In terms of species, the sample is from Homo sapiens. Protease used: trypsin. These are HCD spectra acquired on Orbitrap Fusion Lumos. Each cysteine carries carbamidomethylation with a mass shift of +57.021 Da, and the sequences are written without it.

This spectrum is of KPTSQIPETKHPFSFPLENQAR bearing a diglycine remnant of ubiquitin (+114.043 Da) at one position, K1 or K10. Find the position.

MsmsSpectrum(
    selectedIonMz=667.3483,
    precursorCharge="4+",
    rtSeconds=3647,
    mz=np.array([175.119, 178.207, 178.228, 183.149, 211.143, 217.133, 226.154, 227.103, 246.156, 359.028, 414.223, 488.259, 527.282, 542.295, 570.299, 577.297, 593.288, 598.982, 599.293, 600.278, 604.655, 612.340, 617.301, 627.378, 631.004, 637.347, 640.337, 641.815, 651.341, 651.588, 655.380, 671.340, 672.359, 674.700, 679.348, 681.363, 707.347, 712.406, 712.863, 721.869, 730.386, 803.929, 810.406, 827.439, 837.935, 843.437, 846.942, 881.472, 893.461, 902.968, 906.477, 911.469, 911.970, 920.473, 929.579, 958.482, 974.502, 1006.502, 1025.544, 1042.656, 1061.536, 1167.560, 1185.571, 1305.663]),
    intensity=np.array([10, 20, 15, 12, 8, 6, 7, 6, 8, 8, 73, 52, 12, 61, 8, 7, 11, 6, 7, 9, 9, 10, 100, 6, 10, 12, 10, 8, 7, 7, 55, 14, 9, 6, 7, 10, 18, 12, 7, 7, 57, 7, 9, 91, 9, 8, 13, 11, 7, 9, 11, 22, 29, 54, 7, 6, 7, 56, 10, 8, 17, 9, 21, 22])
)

Take b5 at 542.295, b6 at 655.380 and y16^2 at 1006.502: this evidence fits K10 and not K1. The modification is placed on K10, which gives KPTSQIPETK(+114.04)HPFSFPLENQAR.

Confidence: 0.99
Peak annotations: {"175.119": "y1", "183.149": "internal IP-28", "211.143": "internal IP", "226.154": "b2", "227.103": "internal PE", "246.156": "y2", "414.223": "y7^2", "488.259": "y4", "527.282": "internal PTSQI", "542.295": "b5", "599.293": "y5-18", "600.278": "y5-17", "617.301": "y5", "655.380": "b6", "671.340": "y16^3", "672.359": "b11-18^2", "681.363": "b11^2", "707.347": "internal PETK(+114.04)H", "712.863": "y12-18^2", "721.869": "y12^2", "730.386": "y6", "810.406": "y7-17", "827.439": "y7", "837.935": "b14-18^2", "846.942": "b14^2", "881.472": "b8", "893.461": "y14^2", "911.469": "b15-18^2", "911.970": "b15-17^2", "920.473": "b15^2", "974.502": "y8", "1006.502": "y16^2", "1025.544": "b17^2", "1061.536": "y9", "1305.663": "y11"}